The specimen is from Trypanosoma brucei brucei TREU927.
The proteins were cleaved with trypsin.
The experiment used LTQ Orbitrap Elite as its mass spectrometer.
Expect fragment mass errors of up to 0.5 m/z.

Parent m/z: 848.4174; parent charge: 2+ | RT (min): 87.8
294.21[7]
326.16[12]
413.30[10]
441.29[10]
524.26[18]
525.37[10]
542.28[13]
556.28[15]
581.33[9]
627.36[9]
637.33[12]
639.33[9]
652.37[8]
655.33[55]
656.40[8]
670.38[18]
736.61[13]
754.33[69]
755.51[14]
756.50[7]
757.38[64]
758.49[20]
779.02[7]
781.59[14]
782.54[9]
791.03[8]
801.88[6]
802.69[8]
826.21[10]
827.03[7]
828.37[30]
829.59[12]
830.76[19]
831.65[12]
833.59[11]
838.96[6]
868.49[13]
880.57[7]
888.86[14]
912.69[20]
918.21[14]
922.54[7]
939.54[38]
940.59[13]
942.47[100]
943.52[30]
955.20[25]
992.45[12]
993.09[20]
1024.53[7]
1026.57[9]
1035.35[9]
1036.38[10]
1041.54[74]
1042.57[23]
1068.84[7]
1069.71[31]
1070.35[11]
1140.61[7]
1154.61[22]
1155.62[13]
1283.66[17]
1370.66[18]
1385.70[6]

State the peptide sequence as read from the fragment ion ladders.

The precursor, m/z 848.4174 with charge state 2+, has neutral mass 1694.820 Da.

y-ion series, C-terminus onward, starting at 19.018 (water plus a proton):
y2 294.21: +275.19 = possibly C(+57.02) + D, or F + K/Q, or K/Q + M(+15.99) (order not shown)
y3 441.29: +147.08 = F
y4 556.28: +114.99 = D
y5 670.38: +114.10 = N
y6 757.38: +87.00 = S
y7 828.37: +70.99 = A
y8 942.47: +114.10 = N
y9 1041.54: +99.07 = V
y10 1154.61: +113.07 = L/I
y11 1283.66: +129.05 = E
y12 1370.66: +87.00 = S
The gap from the last y ion to the whole peptide (MH+) is 325.17, which corresponds to residues not identified by this step

b series | from N-terminus | start H+ (1.007):
b(n) 326.16: +325.15 = residues not identified by this step
b(n) 413.30: +87.14 = S
b(n) 542.28: +128.98 = E
b(n) 655.33: +113.05 = L/I
b(n) 754.33: +99.00 = V
b(n) 868.49: +114.16 = N
b(n) 939.54: +71.05 = A
b(n) 1026.57: +87.03 = S
b(n) 1140.61: +114.04 = N

So far the sequence reads {325.15}SELVNASNDF{275.19}, with masses in place of the unread parts. L stands for leucine or isoleucine, which have the same mass.

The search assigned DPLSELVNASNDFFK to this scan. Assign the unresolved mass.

DPL accounts for the 325.15 gap (calc. 325.164).
FK accounts for the 275.19 gap (calc. 275.163).
Its calculated mass is 1694.815 Da, and the precursor gives 1694.820.

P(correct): 99%
Labelled peaks:
- y2+, 294.21
- b3+, 326.16
- b4+, 413.30
- y3+, 441.29
- b5-H2O+, 524.26
- b5+, 542.28
- y4+, 556.28
- a6+, 627.36
- b6-H2O+, 637.33
- y5-H2O+, 652.37
- b6+, 655.33
- b6+ 13C, 656.40
- y5+, 670.38
- b7+, 754.33
- b7+ 13C, 755.51
- y6+, 757.38
- y6+ 13C, 758.49
- y14++, 791.03
- y7+, 828.37
- b8+, 868.49
- b9-NH3+, 922.54
- b9+, 939.54
- b9+ 13C, 940.59
- y8+, 942.47
- y8+ 13C, 943.52
- y9-NH3+, 1024.53
- b10+, 1026.57
- y9+, 1041.54
- y9+ 13C, 1042.57
- b11+, 1140.61
- y10+, 1154.61
- y10+ 13C, 1155.62
- y11+, 1283.66
- y12+, 1370.66
- b13-NH3+, 1385.70